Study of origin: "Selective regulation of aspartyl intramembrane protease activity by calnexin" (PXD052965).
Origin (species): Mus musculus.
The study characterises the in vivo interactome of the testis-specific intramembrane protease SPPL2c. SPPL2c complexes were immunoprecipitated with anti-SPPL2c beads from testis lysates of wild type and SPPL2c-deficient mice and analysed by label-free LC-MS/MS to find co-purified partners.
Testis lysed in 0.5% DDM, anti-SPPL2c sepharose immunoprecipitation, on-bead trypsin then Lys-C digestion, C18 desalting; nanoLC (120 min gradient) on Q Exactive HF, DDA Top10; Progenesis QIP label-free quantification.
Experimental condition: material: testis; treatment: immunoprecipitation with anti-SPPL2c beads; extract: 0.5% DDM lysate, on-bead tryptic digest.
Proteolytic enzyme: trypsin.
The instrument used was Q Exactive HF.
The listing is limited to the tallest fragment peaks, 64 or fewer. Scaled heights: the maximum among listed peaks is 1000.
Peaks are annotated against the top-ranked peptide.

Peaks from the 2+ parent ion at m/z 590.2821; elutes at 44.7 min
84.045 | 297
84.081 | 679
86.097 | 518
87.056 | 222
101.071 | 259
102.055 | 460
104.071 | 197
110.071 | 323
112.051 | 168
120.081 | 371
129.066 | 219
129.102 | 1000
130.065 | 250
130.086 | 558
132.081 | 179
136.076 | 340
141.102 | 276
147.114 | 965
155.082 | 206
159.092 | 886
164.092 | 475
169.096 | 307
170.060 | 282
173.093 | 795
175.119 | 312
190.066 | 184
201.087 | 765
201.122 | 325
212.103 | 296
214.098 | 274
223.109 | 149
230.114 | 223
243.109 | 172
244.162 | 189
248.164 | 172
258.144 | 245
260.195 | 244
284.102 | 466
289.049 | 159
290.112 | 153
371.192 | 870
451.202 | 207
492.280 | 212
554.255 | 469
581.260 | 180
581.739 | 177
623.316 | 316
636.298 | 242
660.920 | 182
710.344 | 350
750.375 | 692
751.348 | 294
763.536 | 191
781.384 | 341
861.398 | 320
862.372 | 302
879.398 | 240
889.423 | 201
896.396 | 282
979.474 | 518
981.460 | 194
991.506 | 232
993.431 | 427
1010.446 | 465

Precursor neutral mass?
1178.550 Da, from (m/z − 1.00728) × 2.

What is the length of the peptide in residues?
The peptide is 10 residues long.

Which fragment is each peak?
y1+ = 147.114 | y2+ = 260.195 | y4+ = 492.280 | y6+ = 750.375 | y8+ = 979.474 | b2+ = 201.087 | y1-H2O+ = 129.102 | y1-NH3+ = 130.086 | y7-NH3+ = 861.398 | a2+ = 173.093 | prec-H2O++ = 581.260 | imm(E-H2O) = 84.045 | imm(K-NH3) = 84.081 | imm(L/I) = 86.097 | imm(Q) = 101.071 | imm(E) = 102.055

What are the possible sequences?
AETQEETMIK
Posterior probability: 99%
Runners-up: none found